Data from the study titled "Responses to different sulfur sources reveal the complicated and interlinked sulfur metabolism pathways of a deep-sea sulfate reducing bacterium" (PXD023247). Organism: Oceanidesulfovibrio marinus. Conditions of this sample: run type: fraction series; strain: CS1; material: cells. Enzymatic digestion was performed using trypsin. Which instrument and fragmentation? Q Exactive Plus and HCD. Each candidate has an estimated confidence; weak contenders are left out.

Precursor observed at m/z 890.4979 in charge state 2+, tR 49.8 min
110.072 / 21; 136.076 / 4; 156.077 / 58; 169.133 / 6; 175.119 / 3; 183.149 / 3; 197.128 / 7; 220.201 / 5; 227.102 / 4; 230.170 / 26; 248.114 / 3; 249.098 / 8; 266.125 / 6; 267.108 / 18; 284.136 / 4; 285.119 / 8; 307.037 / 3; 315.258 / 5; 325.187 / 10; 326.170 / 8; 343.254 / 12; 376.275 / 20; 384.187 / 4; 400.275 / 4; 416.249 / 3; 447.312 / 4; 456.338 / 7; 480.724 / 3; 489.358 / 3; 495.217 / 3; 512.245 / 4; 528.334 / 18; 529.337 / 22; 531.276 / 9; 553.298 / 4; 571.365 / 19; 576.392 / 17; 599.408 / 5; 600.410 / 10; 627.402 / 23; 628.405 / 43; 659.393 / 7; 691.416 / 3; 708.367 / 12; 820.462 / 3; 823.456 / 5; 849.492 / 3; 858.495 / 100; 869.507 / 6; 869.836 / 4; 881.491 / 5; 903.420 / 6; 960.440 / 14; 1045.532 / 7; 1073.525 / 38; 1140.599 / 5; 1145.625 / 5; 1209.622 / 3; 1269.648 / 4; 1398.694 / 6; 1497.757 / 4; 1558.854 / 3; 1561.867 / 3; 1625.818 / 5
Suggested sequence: (tmt)-LLDM(ox)LEEDSLK(tmt), 90%
Theoretical neutral mass: 1778.9741 Da; Matched intensity: 33%; Source protein: Adenylyl-sulfate reductase subunit alpha (DQK91_00230, A0A6P1ZPA3); Residues: 572-582; Cleavage: one end was not made by the enzyme; Stretches of unproven order: M4-E6
Peak annotations: cleaved tag 230.170; a1 315.258; b1 343.254; y1 376.275; b2 456.338; y2 489.358; b3 571.365; y3 576.392; y4 691.416; y5 820.462; prec-CH4SO 2+ 858.495; prec-H2O 2+ 881.491; b8-CH4SO 1140.599; y8-CH4SO 1145.625; y8 1209.622